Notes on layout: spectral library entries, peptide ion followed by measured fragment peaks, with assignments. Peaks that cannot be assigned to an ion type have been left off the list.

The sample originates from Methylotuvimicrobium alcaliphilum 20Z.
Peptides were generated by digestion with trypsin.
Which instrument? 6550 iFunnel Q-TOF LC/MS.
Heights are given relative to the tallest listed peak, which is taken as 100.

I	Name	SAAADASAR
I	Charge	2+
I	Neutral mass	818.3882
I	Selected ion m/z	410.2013
(115.086 11) AA-CO internal
(131.081 40) a2
(143.081 6) AA internal
(159.075 100) b2
(175.119 4) y1
(212.103 3) b3-H2O
(230.113 46) b3
(246.154 7) y2
(273.155 7) a4
(301.150 10) b4
(331.167 16) y7 2+
(333.185 11) y3
(366.685 8) y8 2+
(398.164 5) b5-H2O
(401.196 5) p-H2O 2+
(404.222 14) y4
(416.176 7) b5
(519.252 44) y5
(590.288 27) y6
(661.327 68) y7
Estimated probability: 0.99